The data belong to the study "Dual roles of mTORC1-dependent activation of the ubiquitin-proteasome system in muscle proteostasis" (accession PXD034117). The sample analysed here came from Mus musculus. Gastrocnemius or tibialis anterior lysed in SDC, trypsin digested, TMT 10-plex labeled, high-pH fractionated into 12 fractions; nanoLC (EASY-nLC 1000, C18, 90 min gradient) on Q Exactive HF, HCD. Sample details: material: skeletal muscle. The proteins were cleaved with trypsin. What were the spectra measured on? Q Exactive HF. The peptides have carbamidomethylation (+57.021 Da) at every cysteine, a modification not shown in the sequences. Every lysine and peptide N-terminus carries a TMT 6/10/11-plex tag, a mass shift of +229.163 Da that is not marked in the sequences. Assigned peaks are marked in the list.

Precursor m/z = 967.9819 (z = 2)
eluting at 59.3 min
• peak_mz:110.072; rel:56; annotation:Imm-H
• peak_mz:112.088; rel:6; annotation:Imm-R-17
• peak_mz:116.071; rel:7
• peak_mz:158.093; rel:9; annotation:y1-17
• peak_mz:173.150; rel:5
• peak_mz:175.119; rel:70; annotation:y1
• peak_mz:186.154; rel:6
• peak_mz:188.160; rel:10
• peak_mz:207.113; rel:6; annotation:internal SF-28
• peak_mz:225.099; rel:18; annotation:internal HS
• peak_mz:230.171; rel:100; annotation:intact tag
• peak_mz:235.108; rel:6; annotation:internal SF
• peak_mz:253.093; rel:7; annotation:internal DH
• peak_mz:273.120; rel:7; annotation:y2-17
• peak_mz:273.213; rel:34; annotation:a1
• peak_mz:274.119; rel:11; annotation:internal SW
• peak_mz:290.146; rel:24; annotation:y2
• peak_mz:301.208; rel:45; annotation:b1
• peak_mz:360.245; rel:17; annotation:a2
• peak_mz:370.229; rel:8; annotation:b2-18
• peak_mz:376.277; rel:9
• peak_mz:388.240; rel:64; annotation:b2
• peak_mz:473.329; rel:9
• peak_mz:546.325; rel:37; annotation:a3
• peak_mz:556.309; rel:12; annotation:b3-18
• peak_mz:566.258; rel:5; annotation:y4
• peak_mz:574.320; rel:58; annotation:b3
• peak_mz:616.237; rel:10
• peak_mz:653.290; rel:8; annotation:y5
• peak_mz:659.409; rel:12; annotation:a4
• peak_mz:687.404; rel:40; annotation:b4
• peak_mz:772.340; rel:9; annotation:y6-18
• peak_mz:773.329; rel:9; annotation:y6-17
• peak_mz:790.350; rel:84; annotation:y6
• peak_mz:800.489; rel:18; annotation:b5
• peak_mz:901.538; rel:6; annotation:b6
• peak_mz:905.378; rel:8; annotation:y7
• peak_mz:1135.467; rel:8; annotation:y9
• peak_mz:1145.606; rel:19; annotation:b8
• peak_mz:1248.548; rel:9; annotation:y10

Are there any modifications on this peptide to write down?
No, none to report.

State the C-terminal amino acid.
R, arginine.

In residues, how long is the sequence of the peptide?
Number of residues: 14.

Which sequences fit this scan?
ASWILTEDHSFEDR (99%)

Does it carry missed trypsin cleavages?
The peptide contains none.

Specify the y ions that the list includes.
y1, y2, y4, y5, y6, y7, y9 and y10.